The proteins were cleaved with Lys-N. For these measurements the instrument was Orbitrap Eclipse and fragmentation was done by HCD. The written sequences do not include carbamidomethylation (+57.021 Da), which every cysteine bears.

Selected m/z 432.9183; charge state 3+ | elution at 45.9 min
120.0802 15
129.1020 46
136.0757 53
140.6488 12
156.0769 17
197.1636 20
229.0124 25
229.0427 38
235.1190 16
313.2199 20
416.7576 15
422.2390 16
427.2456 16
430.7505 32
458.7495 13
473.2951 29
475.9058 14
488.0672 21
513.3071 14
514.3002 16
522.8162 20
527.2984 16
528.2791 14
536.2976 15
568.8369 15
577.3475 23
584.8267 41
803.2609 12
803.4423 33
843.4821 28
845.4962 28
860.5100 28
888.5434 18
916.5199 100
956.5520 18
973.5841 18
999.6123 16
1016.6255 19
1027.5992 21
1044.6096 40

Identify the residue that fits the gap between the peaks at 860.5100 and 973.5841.
The step is 113.0741; leucine or isoleucine (L/I) has residue mass 113.0841 and matches it.

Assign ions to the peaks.
528.2791 = y9++, 584.8267 = y10++ +L, 513.3071 = b4, 860.5100 = b7 +LAY, 430.7505 = b7++, 973.5841 = b8 +I, 1044.6096 = b9 +A, 522.8162 = b9++, 235.1190 = y2-H2O, 843.4821 = b7-NH3, 422.2390 = b7-NH3++, 956.5520 = b8-NH3, 1027.5992 = b9-NH3, 514.3002 = b9-NH3++, 1016.6255 = a9, 427.2456 = prec-NH3+++, 136.0757 = imm. Y

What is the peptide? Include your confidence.
KLDRLAYIAHP
Confidence: 99%
Other candidates: none